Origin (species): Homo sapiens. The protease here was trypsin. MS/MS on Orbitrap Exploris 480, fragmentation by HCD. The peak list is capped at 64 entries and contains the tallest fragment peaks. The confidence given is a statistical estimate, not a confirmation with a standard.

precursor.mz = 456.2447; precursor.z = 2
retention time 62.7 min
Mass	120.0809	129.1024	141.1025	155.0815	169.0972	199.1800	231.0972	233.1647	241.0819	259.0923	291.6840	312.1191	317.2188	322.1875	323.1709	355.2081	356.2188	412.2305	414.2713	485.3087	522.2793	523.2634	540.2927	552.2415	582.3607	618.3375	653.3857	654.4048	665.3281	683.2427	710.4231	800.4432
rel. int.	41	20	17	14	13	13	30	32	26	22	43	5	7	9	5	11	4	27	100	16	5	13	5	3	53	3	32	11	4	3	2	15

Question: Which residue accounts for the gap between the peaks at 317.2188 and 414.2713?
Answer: Between the peaks lies a gap of 97.0525, matching proline (P), for which the residue mass is 97.0528.

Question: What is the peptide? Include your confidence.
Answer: EEAPAPGIK (prob. 99%)

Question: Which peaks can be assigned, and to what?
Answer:
129.1024 → y1-H2O
141.1025 → AP-CO internal
155.0815 → PG internal
169.0972 → AP internal
231.0972 → a2
241.0819 → b2-H2O
259.0923 → b2
291.6840 → y6++
312.1191 → b3-H2O
317.2188 → y3
323.1709 → PAPG internal
414.2713 → y4
485.3087 → y5
582.3607 → y6

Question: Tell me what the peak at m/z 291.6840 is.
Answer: The peak at m/z 291.6840 is the ion y6++, which here means the last 6 residues (PAPGIK), charge 2+.

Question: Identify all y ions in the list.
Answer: y3, y4, y5 and y6.

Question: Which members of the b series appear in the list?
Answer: b2.